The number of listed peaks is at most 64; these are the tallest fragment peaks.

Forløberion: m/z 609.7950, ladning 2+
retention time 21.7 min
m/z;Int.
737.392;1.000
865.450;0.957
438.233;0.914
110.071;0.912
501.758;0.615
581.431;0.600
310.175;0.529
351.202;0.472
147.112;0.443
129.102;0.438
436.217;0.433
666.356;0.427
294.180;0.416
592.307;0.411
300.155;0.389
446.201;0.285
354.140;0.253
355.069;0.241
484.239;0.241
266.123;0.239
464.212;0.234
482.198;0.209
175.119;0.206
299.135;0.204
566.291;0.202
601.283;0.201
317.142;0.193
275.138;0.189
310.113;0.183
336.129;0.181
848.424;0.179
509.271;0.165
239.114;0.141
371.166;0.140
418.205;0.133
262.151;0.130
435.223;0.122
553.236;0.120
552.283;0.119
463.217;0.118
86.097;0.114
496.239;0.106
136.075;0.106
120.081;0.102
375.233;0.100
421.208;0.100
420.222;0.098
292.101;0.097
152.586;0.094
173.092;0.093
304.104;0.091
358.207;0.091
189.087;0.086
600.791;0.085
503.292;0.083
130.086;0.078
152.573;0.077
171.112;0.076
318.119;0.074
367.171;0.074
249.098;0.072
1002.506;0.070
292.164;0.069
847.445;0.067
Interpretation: DTHQAYQISR
Reliability: 99%
Next best: none close
Elemental formula: C51H79N17O18 | Matched intensity: 43% | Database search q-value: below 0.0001 | From protein: Aldehyde dehydrogenase (SAMN05192540_2113, A0A1H4P0S4)
Peak identities: 737.39 [y6] | 865.45 [y7] | 110.07 [imm. H] | 501.76 [y8++] | 666.36 [y5] | 354.14 [b3] | 266.12 [HQ internal] | 482.20 [b4] | 175.12 [y1] | 601.28 [precursor-NH3++] | 336.13 [b3-H2O] | 848.42 [y7-NH3] | 239.11 [TH internal] | 262.15 [y2] | 553.24 [b5] | 552.28 [y9++] | 86.10 [imm. L/I] | 136.08 [imm. Y] | 375.23 [y3] | 358.21 [y3-NH3] | 189.09 [a2] | 600.79 [precursor-H2O++] | 503.29 [y4] | 367.17 [THQ internal] | 1002.51 [y8] | 847.45 [y7-H2O]

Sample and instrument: This one is from Maribacter sp. MAR_2009_72. Sample conditions: strain: MAR_2009_72 (DSM 29384); material: cells; medium: HaHa_100V with 0.3 g/L casamino acids; treatment: galactose; dose: 2 g/L; time: harvest at OD600 0.25. Digestion: trypsin. MS/MS on Q Exactive HF, fragmentation by HCD.